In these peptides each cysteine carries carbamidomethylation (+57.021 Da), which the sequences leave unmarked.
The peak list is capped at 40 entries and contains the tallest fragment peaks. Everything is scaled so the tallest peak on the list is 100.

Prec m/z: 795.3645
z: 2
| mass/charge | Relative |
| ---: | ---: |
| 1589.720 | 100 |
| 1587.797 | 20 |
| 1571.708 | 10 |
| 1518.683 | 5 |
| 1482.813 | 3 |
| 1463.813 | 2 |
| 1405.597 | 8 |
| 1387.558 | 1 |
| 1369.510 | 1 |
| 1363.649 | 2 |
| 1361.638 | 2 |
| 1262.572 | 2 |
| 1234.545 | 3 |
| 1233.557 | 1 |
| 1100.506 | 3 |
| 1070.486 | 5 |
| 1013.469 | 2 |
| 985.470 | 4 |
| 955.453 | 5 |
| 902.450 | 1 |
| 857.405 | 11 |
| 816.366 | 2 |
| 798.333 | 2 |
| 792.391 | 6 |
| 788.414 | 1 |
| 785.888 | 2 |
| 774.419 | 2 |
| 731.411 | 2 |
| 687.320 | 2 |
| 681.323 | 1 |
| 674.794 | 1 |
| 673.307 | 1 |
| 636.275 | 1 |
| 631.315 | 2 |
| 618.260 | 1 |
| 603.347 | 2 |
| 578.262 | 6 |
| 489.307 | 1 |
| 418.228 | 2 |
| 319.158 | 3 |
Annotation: 319.158 (y3), 418.228 (y4), 578.262 (y5), 636.275 (b10++), 674.794 (y10++), 792.391 (y6), 798.333 (b7), 955.453 (y7), 1070.486 (y8), 1233.557 (y9), 1387.558 (y11-H2O), 1405.597 (y11), 1518.683 (y12), 1589.720 (precursor)
First choice: ALGDYDYK(+86.04)CVDGK
Reliability: 0.90
PTMs: hydroxyisobutyrylation on K8
Formula: C69H104N16O25S
Explained intensity: 63%
Bond coverage: 10 of 12
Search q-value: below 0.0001
Source protein: Protein phosphatase 1B (Ppm1b, P36993)
Taxon: Mus musculus
Precursor neutral mass: 1588.714 Da
Residues the ladder does not order: D11-K13

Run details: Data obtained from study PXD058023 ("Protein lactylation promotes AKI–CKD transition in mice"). This sample is of Mus musculus origin. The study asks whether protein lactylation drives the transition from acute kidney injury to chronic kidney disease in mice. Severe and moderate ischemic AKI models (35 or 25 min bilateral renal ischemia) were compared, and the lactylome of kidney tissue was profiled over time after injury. Sample details: material: kidney. Digestion: trypsin. Measured on timsTOF Pro. The software merged each recognised isotope cluster into one peak at charge 1.